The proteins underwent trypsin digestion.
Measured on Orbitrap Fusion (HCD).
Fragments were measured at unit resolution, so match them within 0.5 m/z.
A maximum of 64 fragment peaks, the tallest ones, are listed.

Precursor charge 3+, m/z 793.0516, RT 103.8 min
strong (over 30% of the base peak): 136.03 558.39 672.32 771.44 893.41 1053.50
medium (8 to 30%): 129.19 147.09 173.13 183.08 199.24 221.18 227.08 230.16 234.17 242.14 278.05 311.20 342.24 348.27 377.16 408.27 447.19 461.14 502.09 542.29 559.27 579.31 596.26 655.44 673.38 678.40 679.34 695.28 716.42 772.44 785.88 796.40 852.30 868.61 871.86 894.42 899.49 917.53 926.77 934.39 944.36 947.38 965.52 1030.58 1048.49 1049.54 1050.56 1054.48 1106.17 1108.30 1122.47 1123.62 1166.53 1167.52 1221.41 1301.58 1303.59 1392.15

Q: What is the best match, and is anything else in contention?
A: KTFSDVMEDLYNYVNPLNSK - 0.99

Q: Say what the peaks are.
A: 136.03 = immonium Y, 147.09 = y(1)+, 230.16 = b(2)+, 234.17 = y(2)+, 348.27 = y(3)+, 377.16 = b(3)+, 447.19 = b(4)-NH3+, 461.14 = y(4)+, 558.39 = y(5)+, 559.27 = y(5)+ isotope, 579.31 = b(5)+, 672.32 = y(6)+, 678.40 = b(6)+, 771.44 = y(7)+, 772.44 = y(7)+ isotope, 934.39 = y(8)+, 1030.58 = y(9)-H2O+, 1048.49 = y(9)+, 1053.50 = b(9)+, 1054.48 = b(9)+ isotope, 1166.53 = b(10)+, 1167.52 = b(10)+ isotope

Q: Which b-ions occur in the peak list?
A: b2, b3, b5, b6, b9 and b10.

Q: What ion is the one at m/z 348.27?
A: m/z 348.27 is due to y(3)+, that is, the last 3 residues (NSK), charge 1+.